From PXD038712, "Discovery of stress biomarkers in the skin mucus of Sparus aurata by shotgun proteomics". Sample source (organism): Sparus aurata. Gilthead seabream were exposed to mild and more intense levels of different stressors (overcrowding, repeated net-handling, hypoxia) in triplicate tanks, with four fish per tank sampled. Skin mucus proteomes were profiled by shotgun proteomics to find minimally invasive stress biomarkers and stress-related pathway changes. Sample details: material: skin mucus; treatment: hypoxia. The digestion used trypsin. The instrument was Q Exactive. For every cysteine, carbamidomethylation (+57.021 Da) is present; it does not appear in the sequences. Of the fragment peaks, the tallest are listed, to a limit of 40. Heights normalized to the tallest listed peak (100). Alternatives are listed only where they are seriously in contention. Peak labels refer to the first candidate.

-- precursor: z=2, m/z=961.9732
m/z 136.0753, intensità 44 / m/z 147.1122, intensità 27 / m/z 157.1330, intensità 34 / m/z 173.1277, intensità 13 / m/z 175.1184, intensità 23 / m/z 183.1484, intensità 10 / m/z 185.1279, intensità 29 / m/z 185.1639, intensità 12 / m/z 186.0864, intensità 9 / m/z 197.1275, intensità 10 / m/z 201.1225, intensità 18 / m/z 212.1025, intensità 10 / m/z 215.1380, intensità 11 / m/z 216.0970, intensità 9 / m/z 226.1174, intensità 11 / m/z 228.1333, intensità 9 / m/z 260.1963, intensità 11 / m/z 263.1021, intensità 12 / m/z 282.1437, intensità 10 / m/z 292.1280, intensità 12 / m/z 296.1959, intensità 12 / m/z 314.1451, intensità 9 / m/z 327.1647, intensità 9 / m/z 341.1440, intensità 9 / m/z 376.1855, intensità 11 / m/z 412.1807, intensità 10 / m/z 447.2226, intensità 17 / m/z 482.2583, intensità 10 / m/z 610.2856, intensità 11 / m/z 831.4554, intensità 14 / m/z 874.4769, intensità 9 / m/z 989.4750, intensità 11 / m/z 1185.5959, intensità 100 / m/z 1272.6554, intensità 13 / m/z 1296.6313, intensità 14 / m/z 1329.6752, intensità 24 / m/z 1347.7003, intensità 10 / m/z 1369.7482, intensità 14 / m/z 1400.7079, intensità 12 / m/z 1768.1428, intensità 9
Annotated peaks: 147.11 is y1 +K | 260.20 is y2 +L | 989.48 is y8 | 1185.60 is y10 +PV | 185.13 is b2 +AL | 447.22 is b4 +FD | 610.29 is b5 +Y | 1296.63 is y11-NH3 | 157.13 is a2 | 197.13 is int(PV) | 226.12 is int(QP) | 263.10 is int(FD) | 292.13 is int(YQ) | 376.19 is int(LFD) | 136.08 is Y immonium
Putative peptide: ALFDYQPVNEDELELK
Certainty: good, 90%
PTMs: none | Chemical formula: C87H131N19O30 | Precursor mass error: +0.5 ppm | Matched intensity: 54% | Bonds covered: 7 of 15 | Protein's organism: Sparus aurata | Measured neutral mass: 1921.932 Da